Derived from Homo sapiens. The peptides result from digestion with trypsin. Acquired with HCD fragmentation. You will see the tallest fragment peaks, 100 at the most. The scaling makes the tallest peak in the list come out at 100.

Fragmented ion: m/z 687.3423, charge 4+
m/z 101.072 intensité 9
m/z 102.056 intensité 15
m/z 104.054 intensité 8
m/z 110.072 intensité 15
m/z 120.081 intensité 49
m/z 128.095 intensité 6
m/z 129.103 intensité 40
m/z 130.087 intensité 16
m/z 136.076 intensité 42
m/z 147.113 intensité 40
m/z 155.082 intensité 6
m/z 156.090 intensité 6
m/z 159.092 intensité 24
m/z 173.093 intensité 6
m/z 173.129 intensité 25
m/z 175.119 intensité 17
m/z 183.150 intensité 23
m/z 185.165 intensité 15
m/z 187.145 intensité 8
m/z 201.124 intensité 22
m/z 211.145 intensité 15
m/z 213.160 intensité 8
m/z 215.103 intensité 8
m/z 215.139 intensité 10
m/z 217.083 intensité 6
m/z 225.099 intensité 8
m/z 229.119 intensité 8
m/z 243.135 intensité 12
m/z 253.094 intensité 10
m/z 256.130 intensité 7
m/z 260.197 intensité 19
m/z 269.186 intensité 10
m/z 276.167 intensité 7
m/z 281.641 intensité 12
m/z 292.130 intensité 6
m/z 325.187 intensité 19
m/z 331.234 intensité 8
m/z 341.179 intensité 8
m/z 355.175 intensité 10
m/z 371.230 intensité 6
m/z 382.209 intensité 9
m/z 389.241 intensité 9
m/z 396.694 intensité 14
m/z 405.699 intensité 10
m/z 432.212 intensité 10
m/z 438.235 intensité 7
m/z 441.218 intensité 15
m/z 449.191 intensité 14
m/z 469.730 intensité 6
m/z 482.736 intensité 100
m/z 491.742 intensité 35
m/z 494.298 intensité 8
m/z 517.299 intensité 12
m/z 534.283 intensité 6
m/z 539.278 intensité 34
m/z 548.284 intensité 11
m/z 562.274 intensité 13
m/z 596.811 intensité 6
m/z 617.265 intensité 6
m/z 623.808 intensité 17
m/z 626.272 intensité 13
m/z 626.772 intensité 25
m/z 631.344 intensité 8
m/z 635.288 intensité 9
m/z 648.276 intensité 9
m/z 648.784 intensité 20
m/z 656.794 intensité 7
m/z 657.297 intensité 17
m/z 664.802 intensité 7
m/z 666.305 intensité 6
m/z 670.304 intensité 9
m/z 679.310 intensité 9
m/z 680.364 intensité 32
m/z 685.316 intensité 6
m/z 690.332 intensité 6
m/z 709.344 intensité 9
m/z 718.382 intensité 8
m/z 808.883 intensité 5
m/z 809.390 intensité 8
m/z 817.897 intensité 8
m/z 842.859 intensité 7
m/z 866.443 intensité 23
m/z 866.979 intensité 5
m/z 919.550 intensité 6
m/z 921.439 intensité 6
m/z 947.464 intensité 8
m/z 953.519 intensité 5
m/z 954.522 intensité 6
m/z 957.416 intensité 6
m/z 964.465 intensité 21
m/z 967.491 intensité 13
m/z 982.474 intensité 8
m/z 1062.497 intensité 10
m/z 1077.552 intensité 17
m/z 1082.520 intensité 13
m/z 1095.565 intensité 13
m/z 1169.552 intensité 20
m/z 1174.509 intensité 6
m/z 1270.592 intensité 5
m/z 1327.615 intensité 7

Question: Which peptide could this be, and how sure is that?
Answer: HSSHLFTATIPLNGTSDTWYQELK (very high, 99%)

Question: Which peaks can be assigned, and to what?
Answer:
101.072 Q immonium
102.056 E immonium
110.072 H immonium
120.081 F immonium
129.103 y1-H2O
130.087 y1-NH3
136.076 Y immonium
147.113 y1
155.082 int(TA-H2O)
159.092 W immonium
173.093 int(TA)
183.150 int(IP-CO)
187.145 int(TI-CO)
211.145 int(IP)
215.139 int(TI)
217.083 int(DT)
225.099 b2
243.135 int(EL)
260.197 y2
281.641 b5^2
292.130 int(YQ)
325.187 int(PLN)
355.175 b6^2
371.230 y3-H2O
382.209 int(PLNG)
389.241 y3
396.694 b7-H2O^2
405.699 b7^2
432.212 b8-H2O^2
441.218 b8^2
449.191 b4
482.736 b9-H2O^2
491.742 b9^2
517.299 y4
534.283 a5
539.278 b10-H2O^2
548.284 b10^2
562.274 b5
596.811 b11^2
680.364 y5
709.344 b6
817.897 y14-NH3^2
866.443 y6
964.465 b9-H2O
967.491 y7
982.474 b9
1077.552 b10-H2O
1082.520 y8
1095.565 b10
1169.552 y9
1270.592 y10
1327.615 y11

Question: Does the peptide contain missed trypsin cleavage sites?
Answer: None.

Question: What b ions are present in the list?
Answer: b2, b4, b5, b6, b7, b8, b9, b10 and b11.

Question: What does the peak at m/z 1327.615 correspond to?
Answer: The identity of the m/z 1327.615 peak is y11: the last 11 residues (GTSDTWYQELK), charge 1+.